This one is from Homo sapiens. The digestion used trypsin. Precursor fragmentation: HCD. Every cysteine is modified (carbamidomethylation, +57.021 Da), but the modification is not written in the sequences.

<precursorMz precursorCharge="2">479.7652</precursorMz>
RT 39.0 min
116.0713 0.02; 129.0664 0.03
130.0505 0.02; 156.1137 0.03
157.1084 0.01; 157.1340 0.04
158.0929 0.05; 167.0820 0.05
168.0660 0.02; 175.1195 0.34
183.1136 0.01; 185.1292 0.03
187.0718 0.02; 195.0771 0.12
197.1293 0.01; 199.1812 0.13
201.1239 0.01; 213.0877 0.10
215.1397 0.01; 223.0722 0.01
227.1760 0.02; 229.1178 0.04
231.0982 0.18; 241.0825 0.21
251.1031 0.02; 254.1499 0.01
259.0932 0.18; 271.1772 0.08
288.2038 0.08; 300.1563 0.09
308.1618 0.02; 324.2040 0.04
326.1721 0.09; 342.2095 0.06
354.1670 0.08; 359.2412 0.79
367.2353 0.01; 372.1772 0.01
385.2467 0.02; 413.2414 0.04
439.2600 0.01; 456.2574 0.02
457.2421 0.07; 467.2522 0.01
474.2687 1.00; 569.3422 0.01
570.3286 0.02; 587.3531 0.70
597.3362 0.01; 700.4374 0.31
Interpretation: EEIIDAIR (weak) or EELIDAIR (weak)
Neutral mass: 957.516 Da
Peak assignments (top candidate):
y(1)-H2O+ 157.11
AI-CO internal 157.13
y(1)-NH3+ 158.09
y(1)+ 175.12
AI internal 185.13
DA internal 187.07
II-CO internal 199.18
ID-CO internal 201.12
II internal 227.18
ID internal 229.12
a(2)+ 231.10
b(2)-H2O+ 241.08
b(2)+ 259.09
y(2)-NH3+ 271.18
y(2)+ 288.20
IDA internal 300.16
b(3)-H2O+ 354.17
y(3)+ 359.24
b(3)+ 372.18
IIDA internal 413.24
y(4)-H2O+ 456.26
y(4)-NH3+ 457.24
b(4)-H2O+ 467.25
y(4)+ 474.27
y(5)-H2O+ 569.34
y(5)-NH3+ 570.33
y(5)+ 587.35
y(6)+ 700.44